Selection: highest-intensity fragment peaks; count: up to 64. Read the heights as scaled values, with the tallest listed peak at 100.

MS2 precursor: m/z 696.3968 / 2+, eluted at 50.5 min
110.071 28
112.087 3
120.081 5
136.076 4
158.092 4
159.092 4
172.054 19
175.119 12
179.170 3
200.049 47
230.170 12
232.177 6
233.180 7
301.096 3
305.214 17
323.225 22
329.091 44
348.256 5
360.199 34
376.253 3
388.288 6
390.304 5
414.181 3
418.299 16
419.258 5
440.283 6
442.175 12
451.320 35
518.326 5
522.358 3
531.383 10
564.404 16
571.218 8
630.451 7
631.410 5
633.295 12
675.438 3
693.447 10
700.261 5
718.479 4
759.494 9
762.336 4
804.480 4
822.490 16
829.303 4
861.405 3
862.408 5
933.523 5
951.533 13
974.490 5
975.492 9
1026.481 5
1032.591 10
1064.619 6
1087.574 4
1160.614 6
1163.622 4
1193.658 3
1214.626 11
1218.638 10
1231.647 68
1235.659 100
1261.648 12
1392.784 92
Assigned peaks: imm R-NH3 = 112.087, y1-NH3 = 158.092, y1 = 175.119, intact tag = 305.214, y3 = 360.199, a1 = 390.304, b1 = 418.299, b2 = 531.383, b3 = 630.451, y6 = 633.295, b4 = 759.494, y7 = 762.336, y8 = 861.405, y9 = 974.490, b7 = 1032.591
Plausible peptides:
1) [TMTpro]-LIVEASDQGR, probability 99%
Modified residues: a TMTpro tag on the N-terminus
Molecular formula: C53[13C]7H103N15[15N]2O20
Mass error: +3.6 ppm
Explained intensity: 18%
Bonds covered: 6 of 9
Measured neutral mass: 1390.779 Da

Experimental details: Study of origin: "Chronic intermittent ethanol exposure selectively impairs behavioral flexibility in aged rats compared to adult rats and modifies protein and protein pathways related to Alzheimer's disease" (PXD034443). The sample comes from Rattus norvegicus. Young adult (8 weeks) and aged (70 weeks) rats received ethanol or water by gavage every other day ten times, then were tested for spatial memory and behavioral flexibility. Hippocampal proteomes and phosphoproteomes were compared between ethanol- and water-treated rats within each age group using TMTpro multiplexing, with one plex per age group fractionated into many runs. Sample details: material: hippocampus; time: aged (70 weeks old at start); tmt mix: ethanol gavage and water gavage rats; fraction: 24. The sample was digested using trypsin. Source instrument: Q Exactive HF.